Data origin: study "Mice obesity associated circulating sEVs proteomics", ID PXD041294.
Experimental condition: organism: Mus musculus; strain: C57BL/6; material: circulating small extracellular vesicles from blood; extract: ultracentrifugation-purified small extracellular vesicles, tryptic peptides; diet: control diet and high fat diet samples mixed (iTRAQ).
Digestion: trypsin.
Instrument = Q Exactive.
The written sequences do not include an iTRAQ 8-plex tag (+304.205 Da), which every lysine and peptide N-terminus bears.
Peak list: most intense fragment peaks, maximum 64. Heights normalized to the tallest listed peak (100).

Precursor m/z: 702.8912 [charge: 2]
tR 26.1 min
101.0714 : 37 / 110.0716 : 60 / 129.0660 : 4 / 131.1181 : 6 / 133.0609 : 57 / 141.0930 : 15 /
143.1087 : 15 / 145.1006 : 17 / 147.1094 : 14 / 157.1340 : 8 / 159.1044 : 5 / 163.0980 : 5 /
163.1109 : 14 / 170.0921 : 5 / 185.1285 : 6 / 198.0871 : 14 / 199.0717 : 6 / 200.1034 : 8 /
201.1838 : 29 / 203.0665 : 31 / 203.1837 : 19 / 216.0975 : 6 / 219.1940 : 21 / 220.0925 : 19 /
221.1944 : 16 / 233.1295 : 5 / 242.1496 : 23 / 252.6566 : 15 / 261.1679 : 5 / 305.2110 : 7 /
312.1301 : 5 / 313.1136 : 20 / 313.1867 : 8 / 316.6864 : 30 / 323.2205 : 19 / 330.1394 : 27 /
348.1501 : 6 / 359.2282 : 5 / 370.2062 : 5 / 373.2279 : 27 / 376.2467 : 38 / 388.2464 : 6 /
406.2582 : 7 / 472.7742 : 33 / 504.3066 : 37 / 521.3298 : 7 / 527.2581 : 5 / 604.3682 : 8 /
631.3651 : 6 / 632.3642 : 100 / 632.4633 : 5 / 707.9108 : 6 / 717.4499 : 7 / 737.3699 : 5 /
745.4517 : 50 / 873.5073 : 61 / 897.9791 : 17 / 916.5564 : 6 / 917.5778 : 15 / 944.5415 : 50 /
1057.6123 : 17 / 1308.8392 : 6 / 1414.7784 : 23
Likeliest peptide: AQQIQALQSN
Confidence in the match: 0.99
Competing matches: none
PTMs: only the fixed ones; Chemical formula: C52[13C]7H101N18[15N]O20; Mass error: +0.2 ppm; Intensity explained: 53%; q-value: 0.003; Peptide ends: one end was not made by the enzyme; Order taken from the database: none
Fragment annotation:
101.0714 : 37 "imm. Q" / 110.0716 : 60 "?" / 129.0660 : 4 "?" / 131.1181 : 6 "?" / 133.0609 : 57 "y1" / 141.0930 : 15 "?" /
143.1087 : 15 "?" / 145.1006 : 17 "?" / 147.1094 : 14 "?" / 157.1340 : 8 "int AL-CO" / 159.1044 : 5 "?" / 163.0980 : 5 "?" /
163.1109 : 14 "?" / 170.0921 : 5 "?" / 185.1285 : 6 "int AL" / 198.0871 : 14 "int QS-H2O" / 199.0717 : 6 "?" / 200.1034 : 8 "int QA" /
201.1838 : 29 "?" / 203.0665 : 31 "y2-NH3" / 203.1837 : 19 "?" / 216.0975 : 6 "int QS" / 219.1940 : 21 "?" / 220.0925 : 19 "y2" /
221.1944 : 16 "?" / 233.1295 : 5 "?" / 242.1496 : 23 "int QI" / 252.6566 : 15 "?" / 261.1679 : 5 "?" / 305.2110 : 7 "intact tag" /
312.1301 : 5 "?" / 313.1136 : 20 "?" / 313.1867 : 8 "int IQA" / 316.6864 : 30 "?" / 323.2205 : 19 "?" / 330.1394 : 27 "y3-H2O" /
348.1501 : 6 "y3" / 359.2282 : 5 "?" / 370.2062 : 5 "int QQI" / 373.2279 : 27 "?" / 376.2467 : 38 "b1" / 388.2464 : 6 "?" /
406.2582 : 7 "?" / 472.7742 : 33 "?" / 504.3066 : 37 "b2" / 521.3298 : 7 "?" / 527.2581 : 5 "?" / 604.3682 : 8 "a3" /
631.3651 : 6 "?" / 632.3642 : 100 "b3" / 632.4633 : 5 "?" / 707.9108 : 6 "?" / 717.4499 : 7 "a4" / 737.3699 : 5 "?" /
745.4517 : 50 "b4" / 873.5073 : 61 "b5" / 897.9791 : 17 "?" / 916.5564 : 6 "?" / 917.5778 : 15 "?" / 944.5415 : 50 "b6" /
1057.6123 : 17 "?" / 1308.8392 : 6 "?" / 1414.7784 : 23 "?"